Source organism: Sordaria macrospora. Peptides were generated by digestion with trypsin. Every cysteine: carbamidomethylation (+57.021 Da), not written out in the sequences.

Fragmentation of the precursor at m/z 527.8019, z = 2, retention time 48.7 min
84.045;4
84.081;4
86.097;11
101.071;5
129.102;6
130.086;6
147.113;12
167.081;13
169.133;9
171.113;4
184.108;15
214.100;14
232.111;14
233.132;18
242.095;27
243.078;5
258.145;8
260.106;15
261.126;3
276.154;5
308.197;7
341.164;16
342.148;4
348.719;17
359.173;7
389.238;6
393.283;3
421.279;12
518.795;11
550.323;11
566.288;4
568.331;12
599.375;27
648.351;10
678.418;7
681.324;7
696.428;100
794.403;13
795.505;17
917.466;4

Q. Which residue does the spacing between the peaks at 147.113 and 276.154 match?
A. The gap equals 129.041 and corresponds to glutamate (E), which has a residue mass of 129.043.

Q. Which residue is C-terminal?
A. Lysine, i.e. K.

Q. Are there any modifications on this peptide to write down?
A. Modifications to report: none.

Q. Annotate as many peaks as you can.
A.
y1 +K	147.11
y2 +E	276.15
y3 +L	389.24
y5 +PL	599.38
y6 +P	696.43
y6(2+)	348.72
b2 +QM	260.11
b3 +V	359.17
y1-H2O	129.10
y1-NH3	130.09
y2-H2O	258.15
y6-H2O	678.42
b2-H2O	242.10
b2-NH3	243.08
b3-H2O	341.16
b3-NH3	342.15
b6-H2O	648.35
a1	101.07
a2	232.11
prec-H2O(2+)	518.80
int(PPL)	308.20
int(PPLL)	421.28
int(PPLLE)	550.32
immonium E-H2O	84.05
immonium K-NH3	84.08
immonium L/I	86.10

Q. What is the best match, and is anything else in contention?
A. QMVPPLLEK
Certainty: near certain, 99%
Lower-ranked matches: -